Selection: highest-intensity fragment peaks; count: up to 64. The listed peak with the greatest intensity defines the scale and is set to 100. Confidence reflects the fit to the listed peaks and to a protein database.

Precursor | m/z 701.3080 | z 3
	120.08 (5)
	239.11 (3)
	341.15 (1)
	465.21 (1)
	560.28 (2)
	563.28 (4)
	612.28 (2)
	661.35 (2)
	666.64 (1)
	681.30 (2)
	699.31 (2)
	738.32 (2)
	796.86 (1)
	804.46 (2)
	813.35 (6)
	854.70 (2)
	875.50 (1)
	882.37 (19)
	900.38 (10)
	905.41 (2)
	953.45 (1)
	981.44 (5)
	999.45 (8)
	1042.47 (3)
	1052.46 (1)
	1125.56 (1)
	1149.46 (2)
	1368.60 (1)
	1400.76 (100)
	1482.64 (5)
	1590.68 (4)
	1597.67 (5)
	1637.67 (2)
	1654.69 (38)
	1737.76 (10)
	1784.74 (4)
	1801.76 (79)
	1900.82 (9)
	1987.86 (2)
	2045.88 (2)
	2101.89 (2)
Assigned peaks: 120.08 immonium F; 661.35 y_6; 905.41 y_8; 1042.47 y_9; 1368.60 y_11; 1482.64 y_12; 1590.68 y_14-CH4SO; 1597.67 y_13; 1637.67 y_14-NH3; 1654.69 y_14; 1737.76 y_15-CH4SO; 1784.74 y_15-NH3; 1801.76 y_15; 1900.82 y_16; 1987.86 y_17; 2101.89 precursor
Leading candidate: GGSVFGDNYYHEDGGM(+15.99)KPR (secure)
Chemical formula: C90H128N26O31S; Precursor mass error: +3.0 ppm; Bonds covered: 10 of 18; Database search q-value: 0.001; From protein: Coiled-coil domain-containing protein 50 (Ccdc50, Q810U5); Termini: one end was not made by the enzyme

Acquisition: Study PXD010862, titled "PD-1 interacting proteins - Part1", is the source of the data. The origin of the sample is Mus musculus. Sample details: material: CD4+ effector T cells; extract: Strep-Tactin affinity purification of PD-1 complexes. Enzyme: trypsin. Measured on Orbitrap Fusion Lumos. Processing: isotope clusters collapsed and converted to charge 1; other peaks left as measured.